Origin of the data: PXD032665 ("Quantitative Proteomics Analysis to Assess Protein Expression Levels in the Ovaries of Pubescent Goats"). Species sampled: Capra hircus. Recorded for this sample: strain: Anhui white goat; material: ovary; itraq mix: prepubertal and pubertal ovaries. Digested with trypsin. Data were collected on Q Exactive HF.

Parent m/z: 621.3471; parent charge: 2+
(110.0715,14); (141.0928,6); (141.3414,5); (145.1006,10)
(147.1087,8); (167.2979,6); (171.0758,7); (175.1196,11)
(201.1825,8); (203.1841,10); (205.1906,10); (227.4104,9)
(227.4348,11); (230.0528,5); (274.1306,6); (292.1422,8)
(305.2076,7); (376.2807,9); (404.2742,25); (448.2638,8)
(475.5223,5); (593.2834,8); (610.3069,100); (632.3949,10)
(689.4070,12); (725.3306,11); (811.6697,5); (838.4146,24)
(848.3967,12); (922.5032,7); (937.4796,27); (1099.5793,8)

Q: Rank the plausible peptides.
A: [+304.2054]-VIDGPHSGR, probability 0.98

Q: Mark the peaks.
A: 175.12 -> y1, 610.31 -> y6, 725.33 -> y7, 838.41 -> y8, 404.27 -> b1, 632.39 -> b3, 689.41 -> b4, 593.28 -> y6-NH3, 376.28 -> a1, 292.14 -> int(GPH), 110.07 -> Imm-H

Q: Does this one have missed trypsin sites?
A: None present.

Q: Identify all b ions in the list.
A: b1, b3 and b4.

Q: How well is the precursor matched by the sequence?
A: The error is -2.8 ppm relative to the theoretical m/z of 621.3488.

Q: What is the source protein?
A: Transcription elongation factor SPT5 (A0A8C2S1M2), residues 610 to 618; the same sequence is also encoded elsewhere (other genes: 5).